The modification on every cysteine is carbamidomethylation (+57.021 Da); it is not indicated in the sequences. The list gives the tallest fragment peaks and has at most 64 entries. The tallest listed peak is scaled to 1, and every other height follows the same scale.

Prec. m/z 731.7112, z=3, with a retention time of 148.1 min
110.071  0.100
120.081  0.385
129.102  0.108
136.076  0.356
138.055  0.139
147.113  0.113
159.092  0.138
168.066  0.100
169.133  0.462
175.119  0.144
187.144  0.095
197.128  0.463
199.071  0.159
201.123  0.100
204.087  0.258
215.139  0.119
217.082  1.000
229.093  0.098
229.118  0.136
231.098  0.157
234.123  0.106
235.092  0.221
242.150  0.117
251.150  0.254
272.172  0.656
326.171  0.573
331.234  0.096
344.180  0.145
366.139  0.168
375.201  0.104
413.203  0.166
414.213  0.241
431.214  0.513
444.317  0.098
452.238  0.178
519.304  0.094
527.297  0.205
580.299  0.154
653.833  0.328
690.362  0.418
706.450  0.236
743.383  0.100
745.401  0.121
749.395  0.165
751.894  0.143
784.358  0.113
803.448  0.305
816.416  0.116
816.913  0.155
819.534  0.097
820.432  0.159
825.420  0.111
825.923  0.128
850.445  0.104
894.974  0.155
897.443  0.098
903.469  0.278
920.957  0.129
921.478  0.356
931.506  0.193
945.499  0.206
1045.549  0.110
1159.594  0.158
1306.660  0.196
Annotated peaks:
| m/z | ion |
|---|---|
| 235.09 | y(2) |
| 431.21 | y(4) |
| 251.15 | b(2) |
| 414.21 | b(3) |
| 527.30 | b(4) |
| 690.36 | b(5) |
| 803.45 | b(6) |
| 931.51 | b(7) |
| 1045.55 | b(8) |
| 1159.59 | b(9) |
| 580.30 | b(9) 2+ |
| 1306.66 | b(10) |
| 653.83 | b(10) 2+ |
| 825.42 | b(13) 2+ |
| 217.08 | y(2)-H2O |
| 413.20 | y(4)-H2O |
| 751.89 | b(12)-H2O 2+ |
| 816.42 | b(13)-H2O 2+ |
| 816.91 | b(13)-NH3 2+ |
| 921.48 | b(15)-H2O 2+ |
| 169.13 | int PV-CO |
| 187.14 | int IT-CO |
| 197.13 | int PV |
| 201.12 | int VE-CO |
| 215.14 | int IT |
| 229.09 | int NN |
| 229.12 | int VE |
| 231.10 | int TE |
| 242.15 | int LQ |
| 326.17 | int PVE |
| 344.18 | int ITE |
| 375.20 | int NFI |
| 110.07 | imm H |
| 120.08 | imm F |
| 136.08 | imm Y |
| 825.92 | b(13) 2+ isotope |
Call: IHYLYLQNNFITELPVES (near certain, 99%)
Molecular formula: C103H153N23O30
Matched intensity: 66%
Bond coverage: 12 of 17
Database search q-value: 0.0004
From protein: Prolargin (PRELP, P51888)
Organism: Homo sapiens
Neutral mass: 2192.112 Da
Stretches of unproven order: I1-H2, I11-E13, P15-V16, E17-S18

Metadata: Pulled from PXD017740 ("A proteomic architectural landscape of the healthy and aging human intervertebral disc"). This sample is of Homo sapiens origin. The digestion used trypsin. For these measurements the instrument was Orbitrap Fusion Lumos and fragmentation was done by HCD.